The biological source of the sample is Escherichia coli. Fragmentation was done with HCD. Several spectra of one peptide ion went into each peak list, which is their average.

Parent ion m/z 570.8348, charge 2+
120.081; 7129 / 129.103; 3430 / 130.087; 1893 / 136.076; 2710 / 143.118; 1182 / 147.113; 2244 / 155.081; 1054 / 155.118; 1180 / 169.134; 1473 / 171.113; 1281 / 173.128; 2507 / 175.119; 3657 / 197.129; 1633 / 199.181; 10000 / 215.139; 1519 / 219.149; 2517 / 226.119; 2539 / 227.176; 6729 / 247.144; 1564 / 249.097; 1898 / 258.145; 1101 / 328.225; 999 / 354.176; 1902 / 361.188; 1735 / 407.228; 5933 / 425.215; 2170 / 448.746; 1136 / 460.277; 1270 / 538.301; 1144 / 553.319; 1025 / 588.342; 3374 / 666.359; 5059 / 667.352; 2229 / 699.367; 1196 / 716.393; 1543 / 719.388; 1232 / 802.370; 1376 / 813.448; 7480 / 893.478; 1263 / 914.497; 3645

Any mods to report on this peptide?
No, nothing to report.

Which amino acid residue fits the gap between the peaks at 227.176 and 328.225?
The separation is 101.049, consistent with threonine (T) at residue mass 101.048.

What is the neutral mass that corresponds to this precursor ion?
In daltons, 1139.655, from (m/z − 1.00728) × 2.

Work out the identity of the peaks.
y1 +K 147.11; y4 +ALE 460.28; y5 +Q 588.34; y6 +Q 716.39; y7 +P 813.45; y7^2 407.23; y8 +T 914.50; b2 +LL 227.18; b3 +T 328.23; y1-H2O 129.10; y1-NH3 130.09; y2-H2O 258.15; y6-NH3 699.37; y8-H2O^2 448.75; a2 199.18; LT-H2O internal 197.13; LT internal 215.14; PQ internal 226.12; PQQ internal 354.18; PQQA internal 425.22; PQQAL internal 538.30

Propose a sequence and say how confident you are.
LLTPQQALEK - firm, 99%

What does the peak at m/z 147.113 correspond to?
What appears at m/z 147.113 is y1, namely the last residue (K), charge 1+.

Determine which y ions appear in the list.
y1, y4, y5, y6, y7 and y8.

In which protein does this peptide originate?
Propionate catabolism operon regulatory protein (prpR, P77743), residues 494 to 503.

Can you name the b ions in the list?
b2 and b3.